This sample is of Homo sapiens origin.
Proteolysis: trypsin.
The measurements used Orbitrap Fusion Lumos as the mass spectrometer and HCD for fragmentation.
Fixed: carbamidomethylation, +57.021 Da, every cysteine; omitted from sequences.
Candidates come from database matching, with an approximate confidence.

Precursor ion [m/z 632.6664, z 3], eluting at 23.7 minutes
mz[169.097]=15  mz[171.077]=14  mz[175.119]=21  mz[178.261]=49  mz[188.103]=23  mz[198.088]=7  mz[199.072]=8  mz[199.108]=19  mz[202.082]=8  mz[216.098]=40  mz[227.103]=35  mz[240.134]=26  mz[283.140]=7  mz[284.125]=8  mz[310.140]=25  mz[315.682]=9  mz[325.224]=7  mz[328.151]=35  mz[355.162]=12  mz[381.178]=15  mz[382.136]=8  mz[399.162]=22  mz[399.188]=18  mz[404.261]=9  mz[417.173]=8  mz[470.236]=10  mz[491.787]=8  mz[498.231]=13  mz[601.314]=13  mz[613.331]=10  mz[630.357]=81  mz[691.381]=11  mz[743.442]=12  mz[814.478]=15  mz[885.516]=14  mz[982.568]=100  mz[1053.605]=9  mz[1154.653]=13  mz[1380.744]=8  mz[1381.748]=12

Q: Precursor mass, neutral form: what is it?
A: The value is 1894.977 Da, the product of (m/z − 1.00728) and 3.

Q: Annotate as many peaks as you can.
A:
- y1, 175.119
- y3, 404.261
- y5, 630.357
- y5++, 315.682
- y6, 743.442
- y7, 814.478
- y8, 885.516
- y9, 982.568
- y9++, 491.787
- y10, 1053.605
- y11, 1154.653
- y13, 1380.744
- b2, 216.098
- b4, 417.173
- y5-NH3, 613.331
- b2-H2O, 198.088
- b2-NH3, 199.072
- b4-H2O, 399.162
- b5-H2O, 498.231
- a2, 188.103
- int. AP, 169.097
- int. PE-CO, 199.108
- int. NS, 202.082
- int. PE, 227.103
- int. APA, 240.134
- int. PET-H2O, 310.140
- int. PET, 328.151
- int. PETA, 399.188
- y13 M+1, 1381.748

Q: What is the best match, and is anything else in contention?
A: NTNSVPETAPAAIPETKR [confident]